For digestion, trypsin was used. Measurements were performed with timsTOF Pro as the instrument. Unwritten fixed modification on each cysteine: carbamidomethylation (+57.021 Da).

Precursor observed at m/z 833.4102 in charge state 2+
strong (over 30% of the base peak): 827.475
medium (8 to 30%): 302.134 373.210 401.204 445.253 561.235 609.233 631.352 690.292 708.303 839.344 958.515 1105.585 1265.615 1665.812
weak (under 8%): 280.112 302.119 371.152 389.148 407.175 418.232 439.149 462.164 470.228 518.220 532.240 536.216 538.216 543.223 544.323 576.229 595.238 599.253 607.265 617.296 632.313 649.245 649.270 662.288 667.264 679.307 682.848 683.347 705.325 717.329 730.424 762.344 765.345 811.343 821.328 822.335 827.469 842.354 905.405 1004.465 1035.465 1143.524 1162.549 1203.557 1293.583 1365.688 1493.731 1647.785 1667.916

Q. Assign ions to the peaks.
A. 445.253 [y5+] | 544.323 [y6+] | 631.352 [y7+] | 730.424 [y8+] | 827.475 [y9+] | 958.515 [y10+] | 1105.585 [y11+] | 1265.615 [y12+] | 682.848 [y13++] | 1493.731 [y14+] | 302.134 [b3+] | 401.204 [b4+] | 561.235 [b5+] | 708.303 [b6+] | 839.344 [b7+] | 1035.465 [b9+] | 543.223 [b5-H2O+] | 690.292 [b6-H2O+] | 821.328 [b7-H2O+] | 1203.557 [b11-H2O+] | 373.210 [a4+] | 1665.812 [precursor+] | 389.148 [EVC internal] | 407.175 [VCF internal] | 439.149 [CFM internal] | 536.216 [EVCF internal] | 538.216 [VCFM internal] | 683.347 [y13++ iso1]

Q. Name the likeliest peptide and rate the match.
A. TAEVCFMPVSVGGGVR (prob. 0.99)

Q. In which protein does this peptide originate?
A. Imidazole glycerol phosphate synthase subunit HisF (hisF, B8GW15), residues 69 to 84.

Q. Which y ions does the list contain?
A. y5, y6, y7, y8, y9, y10, y11, y12, y13 and y14.

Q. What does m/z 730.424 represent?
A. Peak m/z 730.424 -> y8+: the last 8 residues (VSVGGGVR), charge 1+.